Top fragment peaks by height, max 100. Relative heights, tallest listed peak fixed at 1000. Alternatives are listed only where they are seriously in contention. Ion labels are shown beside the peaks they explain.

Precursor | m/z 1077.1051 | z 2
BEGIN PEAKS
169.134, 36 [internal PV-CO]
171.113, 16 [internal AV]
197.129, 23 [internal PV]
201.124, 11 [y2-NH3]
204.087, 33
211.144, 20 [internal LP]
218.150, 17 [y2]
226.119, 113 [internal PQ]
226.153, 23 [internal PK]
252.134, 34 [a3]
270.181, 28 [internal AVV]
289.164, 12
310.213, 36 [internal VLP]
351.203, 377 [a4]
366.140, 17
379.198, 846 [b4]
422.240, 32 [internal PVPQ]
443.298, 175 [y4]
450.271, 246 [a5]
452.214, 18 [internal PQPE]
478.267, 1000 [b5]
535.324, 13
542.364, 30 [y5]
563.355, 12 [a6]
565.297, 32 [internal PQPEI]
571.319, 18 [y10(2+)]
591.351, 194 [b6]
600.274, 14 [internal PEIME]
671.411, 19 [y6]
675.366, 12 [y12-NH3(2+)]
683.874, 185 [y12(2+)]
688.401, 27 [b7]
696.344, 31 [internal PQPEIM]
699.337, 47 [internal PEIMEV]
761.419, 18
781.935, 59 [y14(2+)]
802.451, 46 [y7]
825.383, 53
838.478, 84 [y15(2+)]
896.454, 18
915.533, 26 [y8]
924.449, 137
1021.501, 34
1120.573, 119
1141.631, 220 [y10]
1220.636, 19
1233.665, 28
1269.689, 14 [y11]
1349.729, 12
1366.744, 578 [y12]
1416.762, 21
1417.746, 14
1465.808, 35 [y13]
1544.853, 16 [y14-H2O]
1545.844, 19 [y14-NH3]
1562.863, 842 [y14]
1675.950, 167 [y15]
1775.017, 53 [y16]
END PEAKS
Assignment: [-17.0265]-QPAVVLPVPQPEIMEVPKAK, 99%
Molecular formula: C100H165N23O27S
Calculated monoisotopic mass: 2152.1966 Da
Backbone bonds with an ion: 13 of 19
Protein: Beta-casein (CSN2, P05814)
Protein's organism: Homo sapiens
Precursor neutral mass: 2152.196 Da

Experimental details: The sample was sourced from Homo sapiens. Experimental condition: material: breast milk. Which fragmentation method? HCD.